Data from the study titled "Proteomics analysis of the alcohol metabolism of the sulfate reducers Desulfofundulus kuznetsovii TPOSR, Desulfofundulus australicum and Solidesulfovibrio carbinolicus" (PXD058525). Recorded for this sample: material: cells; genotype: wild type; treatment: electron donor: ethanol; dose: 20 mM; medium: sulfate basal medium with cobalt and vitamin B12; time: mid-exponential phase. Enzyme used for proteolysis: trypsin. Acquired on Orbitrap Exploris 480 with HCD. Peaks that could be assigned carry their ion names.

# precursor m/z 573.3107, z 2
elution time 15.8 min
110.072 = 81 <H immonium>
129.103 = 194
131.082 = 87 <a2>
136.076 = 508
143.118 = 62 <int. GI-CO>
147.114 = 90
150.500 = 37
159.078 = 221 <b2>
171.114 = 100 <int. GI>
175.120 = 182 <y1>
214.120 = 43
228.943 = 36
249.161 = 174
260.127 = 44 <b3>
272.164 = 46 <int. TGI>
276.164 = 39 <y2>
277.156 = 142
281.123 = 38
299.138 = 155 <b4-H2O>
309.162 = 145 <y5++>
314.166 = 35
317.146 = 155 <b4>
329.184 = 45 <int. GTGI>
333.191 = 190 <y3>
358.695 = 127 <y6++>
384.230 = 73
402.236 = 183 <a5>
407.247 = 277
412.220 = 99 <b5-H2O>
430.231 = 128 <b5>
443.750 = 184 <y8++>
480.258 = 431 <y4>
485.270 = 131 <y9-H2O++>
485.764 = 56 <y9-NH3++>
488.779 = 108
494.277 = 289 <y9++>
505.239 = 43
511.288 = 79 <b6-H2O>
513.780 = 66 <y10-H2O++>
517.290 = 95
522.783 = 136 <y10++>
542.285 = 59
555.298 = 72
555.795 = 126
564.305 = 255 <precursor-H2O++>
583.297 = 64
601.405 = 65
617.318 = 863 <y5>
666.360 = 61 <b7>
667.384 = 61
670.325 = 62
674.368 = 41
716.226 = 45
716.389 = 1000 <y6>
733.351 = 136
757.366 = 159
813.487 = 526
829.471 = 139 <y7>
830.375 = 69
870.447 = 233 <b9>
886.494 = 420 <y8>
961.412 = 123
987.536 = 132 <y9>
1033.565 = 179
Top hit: TGTGIVHFGTR
Confidence: 99%
Mods: none | Elemental formula: C50H80N16O15 | Theoretical neutral mass: 1144.5989 Da | Precursor mass error: +6.9 ppm | Explained intensity: 64% | Bonds covered: 10 of 10 | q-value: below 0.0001